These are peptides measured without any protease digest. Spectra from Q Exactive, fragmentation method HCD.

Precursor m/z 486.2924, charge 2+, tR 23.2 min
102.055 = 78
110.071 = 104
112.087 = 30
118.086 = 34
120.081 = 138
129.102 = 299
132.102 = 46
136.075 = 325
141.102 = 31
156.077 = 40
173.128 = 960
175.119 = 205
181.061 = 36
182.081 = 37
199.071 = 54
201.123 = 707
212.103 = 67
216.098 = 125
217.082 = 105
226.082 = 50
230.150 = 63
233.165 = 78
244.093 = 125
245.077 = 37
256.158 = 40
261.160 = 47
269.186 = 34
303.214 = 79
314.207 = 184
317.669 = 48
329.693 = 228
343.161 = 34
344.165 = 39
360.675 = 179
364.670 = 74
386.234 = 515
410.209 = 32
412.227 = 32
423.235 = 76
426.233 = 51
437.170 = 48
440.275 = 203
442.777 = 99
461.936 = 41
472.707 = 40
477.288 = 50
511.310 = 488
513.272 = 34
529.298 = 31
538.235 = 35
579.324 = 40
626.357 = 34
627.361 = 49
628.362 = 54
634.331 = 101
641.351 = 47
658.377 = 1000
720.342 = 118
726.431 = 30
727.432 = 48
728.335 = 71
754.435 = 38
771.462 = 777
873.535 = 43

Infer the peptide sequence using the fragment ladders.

For the precursor at m/z 486.2924 in charge state 2+, the neutral mass is 970.570 Da.

y ladder, starting at 19.018 for water plus a proton, read from the C-terminus:
y1 175.119: +156.101 = R
y2 303.214: +128.095 = K
y3 440.275: +137.061 = H
y4 511.310: +71.035 = A
y5 658.377: +147.067 = F
y6 771.462: +113.085 = L/I
Interval from the last y ion to the full peptide (MH+): 200.12 = a gap consistent with L/I + S, or T + V

With a proton (1.007) as the starting point, the b ladder from the N-terminus reads:
b2 201.123: +200.116 = a gap consistent with L/I + S, or T + V
b3 314.207: +113.084 = L/I

Partial sequence: (200.116 Da)LFAHKR. Mass does not tell L from I, so L stands for either.

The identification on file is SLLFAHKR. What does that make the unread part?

- SL: calculated 200.116, observed 200.116
Total: 970.571 Da calculated, 970.570 Da from the precursor.

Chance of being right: 99%
Matched peaks: imm H (110.071); imm R-NH3 (112.087); imm F (120.081); a2 (173.128); y1 (175.119); b2 (201.123); int LF-CO (233.165); y4 2+ (256.158); int LF (261.160); y2 (303.214); b3 (314.207); y5 2+ (329.693); y6 2+ (386.234); y3 (440.275); y7 2+ (442.777); precursor-H2O 2+ (477.288); y4 (511.310); y5-NH3 (641.351); y5 (658.377); y6-NH3 (754.435); y6 (771.462)